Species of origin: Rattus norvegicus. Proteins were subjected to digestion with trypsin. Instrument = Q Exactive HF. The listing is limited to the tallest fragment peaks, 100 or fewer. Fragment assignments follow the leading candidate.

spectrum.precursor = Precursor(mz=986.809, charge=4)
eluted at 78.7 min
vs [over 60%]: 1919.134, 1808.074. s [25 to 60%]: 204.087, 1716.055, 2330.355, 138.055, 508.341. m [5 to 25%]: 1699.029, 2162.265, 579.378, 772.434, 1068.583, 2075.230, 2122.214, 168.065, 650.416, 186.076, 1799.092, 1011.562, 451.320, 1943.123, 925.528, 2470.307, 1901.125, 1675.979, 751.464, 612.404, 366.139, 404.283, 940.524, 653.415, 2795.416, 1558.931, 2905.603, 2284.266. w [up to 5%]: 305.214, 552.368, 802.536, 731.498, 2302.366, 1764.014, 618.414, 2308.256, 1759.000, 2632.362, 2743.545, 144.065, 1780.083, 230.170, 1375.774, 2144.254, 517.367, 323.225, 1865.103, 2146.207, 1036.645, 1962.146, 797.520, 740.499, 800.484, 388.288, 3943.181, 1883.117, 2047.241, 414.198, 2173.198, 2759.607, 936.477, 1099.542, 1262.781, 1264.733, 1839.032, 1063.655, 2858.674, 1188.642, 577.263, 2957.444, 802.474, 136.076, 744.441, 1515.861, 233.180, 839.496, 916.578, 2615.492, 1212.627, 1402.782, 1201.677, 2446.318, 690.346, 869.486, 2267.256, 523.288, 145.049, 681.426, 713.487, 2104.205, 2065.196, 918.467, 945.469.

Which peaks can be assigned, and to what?
imm(Y) = 136.08, intact tag = 305.21, int(PTSQ) = 414.20, y1+ = 451.32, y2+ = 508.34, int(PGLSPA) = 523.29, int(PTSQY) = 577.26, y3+ = 579.38, b3+ = 612.40, y4+ = 650.42, int(PTSQYL) = 690.35, int(PPIK[TMTpro]) = 740.50, a4+ = 744.44, y5+ = 751.46, b4+ = 772.43, int(PIK[TMTpro]PG) = 797.52, b5+ = 869.49, y7+ = 925.53, b6+ = 940.52, b7+ = 1011.56, b8+ = 1068.58, y9+ = 1201.68, b20++ = 1264.73, b11+ = 1375.77, a12+ = 1780.08, b12+ = 1808.07, b14+ = 1962.15, a15+ = 2047.24, b15+ = 2075.23, b16-H2O+ = 2144.25, b16+ = 2162.27, a18+ = 2302.37, b18+ = 2330.36, b21+ = 2615.49, b22+ = 2743.55

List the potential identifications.
[TMTpro]-PPLC[Carbamidomethyl]PAAGPPIK[TMTpro]PGLSPAPTSQYLSSTAAGK[TMTpro] (very strong, 99%)